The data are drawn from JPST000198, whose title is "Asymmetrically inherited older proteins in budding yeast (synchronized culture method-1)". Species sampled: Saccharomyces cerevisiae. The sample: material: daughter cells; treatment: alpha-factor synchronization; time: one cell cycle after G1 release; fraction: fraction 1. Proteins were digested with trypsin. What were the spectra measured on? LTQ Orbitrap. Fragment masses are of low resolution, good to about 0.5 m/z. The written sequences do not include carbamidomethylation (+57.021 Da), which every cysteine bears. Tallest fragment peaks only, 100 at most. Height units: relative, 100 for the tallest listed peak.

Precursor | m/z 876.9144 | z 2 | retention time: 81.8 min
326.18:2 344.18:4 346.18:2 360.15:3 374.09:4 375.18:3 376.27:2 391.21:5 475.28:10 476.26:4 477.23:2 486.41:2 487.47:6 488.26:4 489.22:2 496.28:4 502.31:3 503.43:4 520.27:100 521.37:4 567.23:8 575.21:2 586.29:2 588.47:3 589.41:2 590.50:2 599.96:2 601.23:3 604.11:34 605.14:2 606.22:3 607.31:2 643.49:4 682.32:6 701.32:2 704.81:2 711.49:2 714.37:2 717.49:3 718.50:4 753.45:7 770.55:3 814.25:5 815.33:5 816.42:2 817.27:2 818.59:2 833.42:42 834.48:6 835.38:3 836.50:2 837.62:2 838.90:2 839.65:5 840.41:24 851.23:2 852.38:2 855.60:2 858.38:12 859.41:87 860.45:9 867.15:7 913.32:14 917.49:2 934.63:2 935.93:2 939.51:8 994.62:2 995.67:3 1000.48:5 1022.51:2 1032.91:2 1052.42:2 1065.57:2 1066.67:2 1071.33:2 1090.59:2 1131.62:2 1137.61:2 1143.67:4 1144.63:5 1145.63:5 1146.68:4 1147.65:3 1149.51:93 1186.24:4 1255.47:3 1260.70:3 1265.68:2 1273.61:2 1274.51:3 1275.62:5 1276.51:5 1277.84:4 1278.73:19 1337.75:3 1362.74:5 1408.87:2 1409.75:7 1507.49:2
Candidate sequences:
* DPMMEPIVSADGLSER(+6.02) (firm, 99%)
Elemental formula: C66[13C]6H119N19O27S2
Error: -1.3 ppm
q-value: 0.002
Residues the ladder does not order: D1-M3, G12-R16
Fragment ions: b3-H2O = 326.18, b3 = 344.18, b4 = 475.28, b4 isotope = 476.26, y5 = 567.23, b5 = 604.11, b5 isotope = 605.14, y6 = 682.32, y7 = 753.45, b7 = 814.25, y8 = 840.41, b8 = 913.32, y9 = 939.51, b9 = 1000.48, y10 = 1052.42, b10 = 1071.33, y11 = 1149.51, y12-H2O = 1260.70, y12 = 1278.73, y13 = 1409.75